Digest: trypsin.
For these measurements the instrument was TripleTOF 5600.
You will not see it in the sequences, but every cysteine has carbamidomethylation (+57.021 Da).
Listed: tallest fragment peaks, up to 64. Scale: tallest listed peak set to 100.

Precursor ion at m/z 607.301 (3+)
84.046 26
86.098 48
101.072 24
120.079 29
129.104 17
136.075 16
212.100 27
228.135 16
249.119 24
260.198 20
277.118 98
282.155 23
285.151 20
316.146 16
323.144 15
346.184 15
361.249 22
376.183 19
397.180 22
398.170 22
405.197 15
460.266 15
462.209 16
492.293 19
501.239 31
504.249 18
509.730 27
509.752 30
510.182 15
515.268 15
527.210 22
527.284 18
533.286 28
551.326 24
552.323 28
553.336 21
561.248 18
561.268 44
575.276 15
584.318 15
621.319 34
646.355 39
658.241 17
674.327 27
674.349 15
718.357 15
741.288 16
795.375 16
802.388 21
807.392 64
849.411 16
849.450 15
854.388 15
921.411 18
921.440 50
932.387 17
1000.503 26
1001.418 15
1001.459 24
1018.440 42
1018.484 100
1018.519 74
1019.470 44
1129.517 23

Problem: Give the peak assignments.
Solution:
y9 1018.48
b2 277.12
y7 807.39
y8 921.44
immonium L/I 86.10
b5 561.27
a6 646.36
y5 621.32
y9-NH3^2+ 501.24
y9^2+ 509.75
immonium F 120.08
immonium E-H2O 84.05
y9-NH3 1001.46
immonium Q 101.07
a2 249.12
y10-NH3 1129.52
internal-PNGEE 527.21
y3 361.25
internal-PNGE 398.17
y2 260.20
b3 376.18
y4 492.29
b4 504.25
y1-H2O 129.10
internal-VQ 228.14
b6 674.35
y14^3+ 515.27

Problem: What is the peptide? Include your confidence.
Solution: FEVQGLQPNGEEMTLK
How sure: almost certain